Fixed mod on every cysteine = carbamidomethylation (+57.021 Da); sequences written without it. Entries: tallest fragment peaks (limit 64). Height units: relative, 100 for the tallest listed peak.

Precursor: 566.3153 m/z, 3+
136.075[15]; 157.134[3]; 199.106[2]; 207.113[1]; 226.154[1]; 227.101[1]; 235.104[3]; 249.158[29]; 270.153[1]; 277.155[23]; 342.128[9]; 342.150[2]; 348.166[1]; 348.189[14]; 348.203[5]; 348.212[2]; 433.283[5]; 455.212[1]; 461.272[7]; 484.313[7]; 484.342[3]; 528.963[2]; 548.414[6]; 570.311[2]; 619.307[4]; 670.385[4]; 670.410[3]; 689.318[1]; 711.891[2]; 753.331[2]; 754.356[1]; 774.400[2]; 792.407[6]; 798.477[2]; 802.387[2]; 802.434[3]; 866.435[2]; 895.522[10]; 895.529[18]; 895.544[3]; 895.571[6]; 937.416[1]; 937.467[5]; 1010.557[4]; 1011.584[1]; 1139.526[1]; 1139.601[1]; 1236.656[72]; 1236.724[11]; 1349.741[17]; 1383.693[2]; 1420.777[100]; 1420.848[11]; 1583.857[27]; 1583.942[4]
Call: IYALPEDPKADLPVR
Conf.: 0.99
Alternatives: none
Modified residues: none | Formula: C78H125N19O23 | Monoisotopic mass: 1695.9196 Da | Mass error: +2.6 ppm | Residues whose order the peaks leave open: A10-D11, L12-R15
Explained peaks: 1420.777 is y13, 1236.656 is y11, 249.158 is a2, 1583.857 is y14, 277.155 is b2, 895.529 is y8, 1349.741 is y12, 136.075 is Imm-Y, 348.189 is b3, 342.128 is int PED, 484.313 is y4, 461.272 is b4, 792.407 is y14(2+), 433.283 is a4, 670.385 is y6, 1010.557 is y9, 235.104 is int YA, 570.311 is y10(2+), 774.400 is a7, 802.387 is b7, 199.106 is int PE-CO, 798.477 is y7, 1139.601 is y10, 227.101 is int PE, 455.212 is int LPED, 207.113 is int YA-CO, 226.154 is int PK

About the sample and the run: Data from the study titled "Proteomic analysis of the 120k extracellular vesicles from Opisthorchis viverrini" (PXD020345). Sample species: Opisthorchis viverrini. Sample details: material: 120k extracellular vesicles from adult worm excretory/secretory products; medium: RPMI 1640 with 1% glucose; extract: intravesicular cargo proteins (sonication release); fraction: gel slice 2. Enzyme: trypsin. Spectra were acquired on TripleTOF 6600.